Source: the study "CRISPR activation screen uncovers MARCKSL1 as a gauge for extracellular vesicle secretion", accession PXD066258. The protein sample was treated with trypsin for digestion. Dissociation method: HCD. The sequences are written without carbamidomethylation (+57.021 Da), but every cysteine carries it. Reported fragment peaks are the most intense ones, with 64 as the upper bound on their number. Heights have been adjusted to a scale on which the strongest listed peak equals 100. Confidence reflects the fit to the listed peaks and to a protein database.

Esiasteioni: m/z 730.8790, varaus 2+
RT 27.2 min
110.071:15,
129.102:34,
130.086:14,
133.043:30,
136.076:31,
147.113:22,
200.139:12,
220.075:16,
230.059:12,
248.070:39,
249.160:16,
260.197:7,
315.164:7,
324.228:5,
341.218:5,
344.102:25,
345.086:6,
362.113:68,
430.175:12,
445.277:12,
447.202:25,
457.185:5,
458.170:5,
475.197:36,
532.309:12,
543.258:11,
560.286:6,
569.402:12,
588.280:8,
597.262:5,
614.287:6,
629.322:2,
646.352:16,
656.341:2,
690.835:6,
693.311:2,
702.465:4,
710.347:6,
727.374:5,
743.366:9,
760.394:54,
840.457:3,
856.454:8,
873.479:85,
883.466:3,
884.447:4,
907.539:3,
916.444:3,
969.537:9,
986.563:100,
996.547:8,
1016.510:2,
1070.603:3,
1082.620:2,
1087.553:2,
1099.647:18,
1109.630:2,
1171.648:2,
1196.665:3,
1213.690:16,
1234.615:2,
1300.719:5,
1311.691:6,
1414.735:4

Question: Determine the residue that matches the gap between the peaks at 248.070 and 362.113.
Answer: Observed difference: 114.043. Matching residue: asparagine (N). Residue mass: 114.043.

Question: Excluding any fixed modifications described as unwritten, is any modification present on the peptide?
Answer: None.

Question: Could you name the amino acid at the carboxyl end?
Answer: Lysine, K.

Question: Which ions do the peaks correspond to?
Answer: y1 +K = 147.113 | y2 +I = 260.197 | y4 +GQ = 445.277 | y5 +S = 532.309 | y6 +N = 646.352 | y7 +N = 760.394 | y8 +L = 873.479 | y9 +L = 986.563 | y10 +I = 1099.647 | y11 +N = 1213.690 | y12 +S = 1300.719 | b2 +CS = 248.070 | b3 +N = 362.113 | b4 +I = 475.197 | b5 +L = 588.280 | y1-H2O = 129.102 | y1-NH3 = 130.086 | y6-NH3 = 629.322 | y6-NH3++ = 315.164 | y7-NH3 = 743.366 | y8-NH3 = 856.454 | y9-NH3 = 969.537 | y10-NH3 = 1082.620 | y11-NH3 = 1196.665 | b2-H2O = 230.059 | b3-H2O = 344.102 | b3-NH3 = 345.086 | b4-H2O = 457.185 | b4-NH3 = 458.170 | a1 = 133.043 | a2 = 220.075 | a4 = 447.202 | a5 = 560.286 | internal-NIL = 341.218

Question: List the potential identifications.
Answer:
1) CSNILLNNSGQIK (prob. 0.99)

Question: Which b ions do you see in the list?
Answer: b2, b3, b4 and b5.

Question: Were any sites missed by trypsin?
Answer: No.

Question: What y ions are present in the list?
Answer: y1, y2, y4, y5, y6, y7, y8, y9, y10, y11 and y12.

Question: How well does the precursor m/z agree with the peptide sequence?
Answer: Calc. m/z 730.8799, error -1.3 ppm.